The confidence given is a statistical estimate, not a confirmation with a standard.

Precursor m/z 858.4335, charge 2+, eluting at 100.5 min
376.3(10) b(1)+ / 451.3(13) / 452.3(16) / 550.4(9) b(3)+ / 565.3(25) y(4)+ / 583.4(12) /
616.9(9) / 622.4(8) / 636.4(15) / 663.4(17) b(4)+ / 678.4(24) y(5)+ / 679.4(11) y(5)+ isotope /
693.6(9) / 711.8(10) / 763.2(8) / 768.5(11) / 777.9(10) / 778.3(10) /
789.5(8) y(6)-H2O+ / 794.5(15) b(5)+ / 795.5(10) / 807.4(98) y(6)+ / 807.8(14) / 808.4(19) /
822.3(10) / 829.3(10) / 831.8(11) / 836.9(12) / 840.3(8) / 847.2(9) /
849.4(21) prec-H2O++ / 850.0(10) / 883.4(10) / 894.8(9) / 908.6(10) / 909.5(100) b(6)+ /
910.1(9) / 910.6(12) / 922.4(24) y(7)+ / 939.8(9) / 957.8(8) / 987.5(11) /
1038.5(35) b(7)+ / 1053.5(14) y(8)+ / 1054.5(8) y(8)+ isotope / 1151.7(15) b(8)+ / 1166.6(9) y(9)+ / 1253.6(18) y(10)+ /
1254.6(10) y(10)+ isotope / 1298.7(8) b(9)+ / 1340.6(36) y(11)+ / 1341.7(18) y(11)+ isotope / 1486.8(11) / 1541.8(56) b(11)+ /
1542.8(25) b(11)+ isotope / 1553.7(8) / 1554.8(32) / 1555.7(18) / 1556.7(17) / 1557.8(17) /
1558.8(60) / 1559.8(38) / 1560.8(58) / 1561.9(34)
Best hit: [TMTpro]-ASSIMDELFQDR, 99%
Modifications: a TMTpro tag on the N-terminus
Chemical formula: C67[13C]7H119N17[15N]2O25S
Theoretical neutral mass: 1714.8521 Da
Precursor error: +0.2 ppm
Bonds covered: 10 of 11
Protein match: Clusterin (CLU, A0A5F7ZJ02)
Location: 223-234
Precursor neutral mass: 1714.852 Da
Stretches of unproven order: Q10-D11

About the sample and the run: The sample was prepared from Macaca mulatta. Sample conditions: run type: fraction series; material: seminal fluid; mixed conditions: pre-THC, moderate THC, heavy THC and post-discontinuation samples plus pooled reference. Enzyme used for proteolysis: trypsin. The peptides were measured on Orbitrap Fusion. Fragments were measured at unit resolution, so match them within 0.5 m/z.